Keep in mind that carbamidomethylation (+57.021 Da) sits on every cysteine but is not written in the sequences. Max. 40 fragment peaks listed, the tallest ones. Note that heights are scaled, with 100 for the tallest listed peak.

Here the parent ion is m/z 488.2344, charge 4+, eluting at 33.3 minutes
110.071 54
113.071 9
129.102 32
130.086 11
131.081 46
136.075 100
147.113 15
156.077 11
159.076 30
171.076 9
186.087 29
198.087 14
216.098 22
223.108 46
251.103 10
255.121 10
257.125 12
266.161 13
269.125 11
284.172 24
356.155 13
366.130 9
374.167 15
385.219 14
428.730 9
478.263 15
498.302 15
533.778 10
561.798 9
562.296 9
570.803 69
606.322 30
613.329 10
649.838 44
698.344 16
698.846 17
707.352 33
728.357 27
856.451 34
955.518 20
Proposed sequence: ASQSYDSAGQVKDDLTHK
Chance of being right: 0.99
Other possibilities: n/a
Modifications: none
Calculated mass: 1948.9126 Da
Precursor error: -2.1 ppm
Intensity explained: 96%
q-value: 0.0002
Neutral mass: 1948.908 Da
Labelled peaks:
147.113  y1
284.172  y2
385.219  y3
498.302  y4
613.329  y5
728.357  y6
856.451  y7
428.730  y7++
955.518  y8
478.263  y8++
570.803  y10++
606.322  y11++
649.838  y12++
707.352  y13++
159.076  b2
374.167  b4
129.102  y1-H2O
130.086  y1-NH3
266.161  y2-H2O
533.778  y9-NH3++
561.798  y10-H2O++
698.344  y13-H2O++
269.125  b3-H2O
356.155  b4-H2O
131.081  a2
186.087  internal-GQ
198.087  internal-SQ-H2O
216.098  internal-SQ
223.108  internal-SY-CO
251.103  internal-SY
257.125  internal-AGQ
366.130  internal-SYD
110.071  H immonium
136.075  Y immonium
562.296  y10-H2O++ isotope
698.846  y13-H2O++ isotope

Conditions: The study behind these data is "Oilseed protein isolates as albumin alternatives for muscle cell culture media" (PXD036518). Conditions of this sample: organism: Brassica napus; material: rapeseed protein isolate; extract: alkaline extraction, acid precipitation, soluble at pH 7.2, ultrafiltration 3 kDa. Digestion was done with trypsin. Measured on Orbitrap Exploris 480 (HCD).